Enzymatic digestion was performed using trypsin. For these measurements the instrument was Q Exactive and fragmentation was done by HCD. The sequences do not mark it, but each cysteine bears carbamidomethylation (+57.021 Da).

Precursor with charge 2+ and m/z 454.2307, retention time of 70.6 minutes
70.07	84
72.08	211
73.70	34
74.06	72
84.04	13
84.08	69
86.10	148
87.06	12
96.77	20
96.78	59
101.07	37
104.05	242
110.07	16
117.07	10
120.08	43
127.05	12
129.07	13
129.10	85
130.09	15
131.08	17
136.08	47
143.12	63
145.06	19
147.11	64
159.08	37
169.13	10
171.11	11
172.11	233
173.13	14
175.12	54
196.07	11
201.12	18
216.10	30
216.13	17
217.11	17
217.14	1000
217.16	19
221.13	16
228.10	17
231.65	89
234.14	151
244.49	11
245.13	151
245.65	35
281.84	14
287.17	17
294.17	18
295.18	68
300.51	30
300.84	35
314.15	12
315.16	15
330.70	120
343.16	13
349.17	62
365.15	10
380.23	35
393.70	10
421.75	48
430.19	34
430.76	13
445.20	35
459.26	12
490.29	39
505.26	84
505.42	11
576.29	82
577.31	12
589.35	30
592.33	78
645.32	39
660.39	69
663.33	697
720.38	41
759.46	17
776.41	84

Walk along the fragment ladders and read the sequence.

The neutral mass calculated from the precursor m/z 454.2307 and charge 2+ is 906.447 Da.

y series, C-terminal residue first, counted from water plus a proton (19.018):
y1 147.11: +128.09 = K
y2 234.14: +87.03 = S
y3 349.17: +115.03 = D
y 505.26: +156.09 = perhaps R, or G + V (order unknown)
y 576.29: +71.03 = A
y 663.33: +87.04 = S
y 776.41: +113.08 = L/I
Step from the last y ion to MH+: 131.04 = M

That gives MLSA[156.09 Da]DSK; these steps do not settle the rest. L stands for leucine or isoleucine, which have the same mass.

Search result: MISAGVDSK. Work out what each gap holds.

156.09: GV, 156.090 by calculation
Whole peptide: calculated 906.448 Da, measured 906.447.

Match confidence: confident
Ions assigned: y1 (147.11), y2 (234.14), y3 (349.17), y5 (505.26), y6 (576.29), y7 (663.33), y8 (776.41), b2 (245.13), y1-H2O (129.10), y1-NH3 (130.09), y2-H2O (216.13), y2-NH3 (217.11), y7-H2O (645.32), b3-H2O (314.15), a2 (217.14), int AG-CO (101.07), int AG (129.07), int SA-CO (131.08), int SA (159.08), int IS-CO (173.13), int IS (201.12), int SAG (216.10), int SAGV (315.16), int AGVD (343.16), immonium V (72.08), immonium K-NH3 (84.08), immonium L/I (86.10), immonium M (104.05)
Apparently also in the isolation window: RHPVVAVTGSSGAGTSTVK [z=4] - b2 (294.17), b4 (490.29), y6 (592.33), b6 (660.39), y8 (720.38), b7 (759.46)